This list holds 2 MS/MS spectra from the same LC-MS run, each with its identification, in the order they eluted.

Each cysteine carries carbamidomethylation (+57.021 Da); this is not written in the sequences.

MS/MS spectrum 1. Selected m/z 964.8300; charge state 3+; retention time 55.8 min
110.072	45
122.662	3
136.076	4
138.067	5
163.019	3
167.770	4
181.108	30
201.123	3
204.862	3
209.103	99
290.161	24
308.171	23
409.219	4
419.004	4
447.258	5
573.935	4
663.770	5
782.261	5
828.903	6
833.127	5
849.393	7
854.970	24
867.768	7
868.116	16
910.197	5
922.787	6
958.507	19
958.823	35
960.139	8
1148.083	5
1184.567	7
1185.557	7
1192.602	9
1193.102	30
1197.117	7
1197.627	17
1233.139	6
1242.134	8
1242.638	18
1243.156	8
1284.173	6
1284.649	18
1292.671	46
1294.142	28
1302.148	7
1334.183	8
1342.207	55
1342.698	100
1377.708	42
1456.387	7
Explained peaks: 110.07 = imm. H, 136.08 = imm. Y, 181.11 = a2, 201.12 = int(VT), 209.10 = b2, 290.16 = b3-H2O, 308.17 = b3, 409.22 = b4, 854.97 = y15++, 958.82 = precursor-NH3+++, 1192.60 = y20++, 1193.10 = y20++ isotope, 1233.14 = y21-H2O++, 1242.13 = y21++, 1242.64 = y21++ isotope, 1292.67 = y22++, 1342.21 = y23++, 1342.70 = y23++ isotope, 1377.71 = y24++
Ranked matches:
- HAVTVSYFYDSTRNVYRIISLDGSK picked at isotope +1 (90%)
Calculated monoisotopic mass: 2890.4614 Da
Share of listed intensity explained: 71%

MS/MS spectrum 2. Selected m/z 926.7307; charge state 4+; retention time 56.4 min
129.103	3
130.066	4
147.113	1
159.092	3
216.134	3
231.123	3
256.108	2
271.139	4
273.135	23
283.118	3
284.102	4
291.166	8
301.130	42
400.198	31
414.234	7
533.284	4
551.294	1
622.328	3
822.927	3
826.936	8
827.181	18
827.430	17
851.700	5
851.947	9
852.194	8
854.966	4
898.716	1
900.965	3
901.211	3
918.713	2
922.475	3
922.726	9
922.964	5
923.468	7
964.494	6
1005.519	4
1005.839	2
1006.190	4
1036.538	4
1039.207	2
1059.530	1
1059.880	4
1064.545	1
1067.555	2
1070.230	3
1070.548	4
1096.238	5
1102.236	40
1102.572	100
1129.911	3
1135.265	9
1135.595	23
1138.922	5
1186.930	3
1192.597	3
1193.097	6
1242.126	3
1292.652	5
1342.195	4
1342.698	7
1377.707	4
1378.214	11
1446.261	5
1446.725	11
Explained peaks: 129.10 = y1-H2O, 147.11 = y1, 159.09 = imm. W, 216.13 = y2-H2O, 273.14 = a2, 283.12 = b2-H2O, 284.10 = b2-NH3, 291.17 = y3, 301.13 = b2, 400.20 = b3, 414.23 = int(PTSK), 533.28 = int(RNVY), 551.29 = int(PTSKH), 622.33 = int(PTSKHA), 826.94 = y29++++, 827.18 = y29++++ isotope, 827.43 = y29++++ 2nd isotope, 851.70 = y30++++, 851.95 = y30++++ isotope, 852.19 = y30++++ 2nd isotope, 854.97 = y15++, 922.48 = precursor-NH3++++, 922.73 = precursor-NH3++++ isotope, 964.49 = y25+++, 1067.56 = y18++, 1102.24 = y29+++, 1102.57 = b10-H2O, 1135.27 = y30+++, 1135.60 = y30+++ isotope, 1192.60 = y20++, 1193.10 = y20++ isotope, 1242.13 = y21++, 1292.65 = y22++, 1342.20 = y23++, 1342.70 = y23++ isotope, 1377.71 = y24++, 1378.21 = y24++ isotope
Ranked matches:
- NWVPTSKHAVTVSYFYDSTRNVYRIISLDGSK (90%)
Calculated monoisotopic mass: 3702.8794 Da
Share of listed intensity explained: 82%

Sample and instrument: The sample analysed here came from Homo sapiens. Peptides were produced with trypsin as the protease. Precursors were fragmented using HCD.